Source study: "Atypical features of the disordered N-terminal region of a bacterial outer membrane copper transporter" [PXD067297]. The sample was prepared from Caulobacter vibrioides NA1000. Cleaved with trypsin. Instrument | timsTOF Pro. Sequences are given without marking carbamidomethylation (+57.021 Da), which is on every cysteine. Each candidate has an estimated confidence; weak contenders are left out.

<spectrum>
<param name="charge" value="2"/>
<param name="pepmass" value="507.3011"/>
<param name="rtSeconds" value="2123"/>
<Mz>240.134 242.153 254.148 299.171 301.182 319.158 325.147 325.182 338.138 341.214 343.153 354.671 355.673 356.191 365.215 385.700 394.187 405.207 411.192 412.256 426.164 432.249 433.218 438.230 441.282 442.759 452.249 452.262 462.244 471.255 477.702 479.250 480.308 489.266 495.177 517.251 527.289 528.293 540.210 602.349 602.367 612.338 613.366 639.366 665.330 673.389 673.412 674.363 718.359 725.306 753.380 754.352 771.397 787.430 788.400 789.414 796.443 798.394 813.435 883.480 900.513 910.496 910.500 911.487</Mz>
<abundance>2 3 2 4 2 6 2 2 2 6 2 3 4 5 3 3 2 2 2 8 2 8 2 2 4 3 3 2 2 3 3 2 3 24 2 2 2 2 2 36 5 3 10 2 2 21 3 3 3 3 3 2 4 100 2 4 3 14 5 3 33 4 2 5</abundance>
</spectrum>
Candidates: {"LLNALGLGDK": "99%"}
Chemical formula: C45H80N12O14; Bond coverage: 7 of 9; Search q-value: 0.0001; From protein: ABC transporter ATP-binding protein (CCNA_00188, A0A0H3C4N4); Protein positions: 126-135; Organism: Caulobacter vibrioides; Order taken from the database: G8-K10
Peak identities: 319.158 (y3), 432.249 (y4), 489.266 (y5), 602.349 (y6), 673.389 (y7), 787.430 (y8), 900.513 (y9), 341.214 (b3), 412.256 (b4), 471.255 (y5-H2O), 385.700 (y8-NH3 2+), 883.480 (y9-NH3), 299.171 (int. LNA), 356.191 (int. NALG)